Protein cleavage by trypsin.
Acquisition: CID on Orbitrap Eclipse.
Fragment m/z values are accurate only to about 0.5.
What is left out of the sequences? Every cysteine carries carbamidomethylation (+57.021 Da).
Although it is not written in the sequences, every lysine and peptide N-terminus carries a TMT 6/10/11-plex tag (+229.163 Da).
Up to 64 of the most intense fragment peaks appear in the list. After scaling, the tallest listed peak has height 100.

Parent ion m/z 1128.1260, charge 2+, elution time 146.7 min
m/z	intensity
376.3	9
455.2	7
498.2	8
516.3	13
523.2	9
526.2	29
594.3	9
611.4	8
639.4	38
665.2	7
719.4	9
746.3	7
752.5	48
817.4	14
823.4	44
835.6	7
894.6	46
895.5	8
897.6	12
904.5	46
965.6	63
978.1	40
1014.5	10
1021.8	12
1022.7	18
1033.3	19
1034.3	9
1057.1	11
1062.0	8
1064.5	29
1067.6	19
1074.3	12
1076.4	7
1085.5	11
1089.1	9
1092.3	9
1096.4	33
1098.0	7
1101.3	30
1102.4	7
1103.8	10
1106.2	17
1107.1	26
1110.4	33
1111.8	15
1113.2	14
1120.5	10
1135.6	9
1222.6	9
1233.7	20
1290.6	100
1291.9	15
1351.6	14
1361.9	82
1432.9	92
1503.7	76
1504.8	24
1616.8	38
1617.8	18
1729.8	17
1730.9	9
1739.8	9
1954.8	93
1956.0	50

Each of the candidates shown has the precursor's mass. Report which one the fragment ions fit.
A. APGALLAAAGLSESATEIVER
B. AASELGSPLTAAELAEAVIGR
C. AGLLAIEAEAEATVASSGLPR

Candidate A. Matching the b and y ions to the spectrum gives 27 for A, 2 for B and 4 for C.

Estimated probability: 99%
Marked peaks: b3 = 455.2 | a4 or y4-H2O = 498.2 | y4 = 516.3 | b4 = 526.2 | a5 = 611.4 | b5 = 639.4 | y6 = 746.3 | b6 = 752.5 | y7 = 817.4 | b7 = 823.4 | b8 = 894.6 | b8 13C = 895.5 | y8 = 904.5 | b9 = 965.6 | y20++ = 978.1 | b10 = 1022.7 | y9 = 1033.3 | y9 13C = 1034.3 | y10 = 1120.5 | b11 = 1135.6 | b12 = 1222.6 | y11 = 1233.7 | y12 = 1290.6 | b13 = 1351.6 | y13 = 1361.9 | y14 = 1432.9 | y15 = 1503.7 | y15 13C = 1504.8 | y16 = 1616.8 | y16 13C = 1617.8 | y17 = 1729.8 | y17 13C = 1730.9 | b17 = 1739.8 | y20 = 1954.8 | y20 13C = 1956.0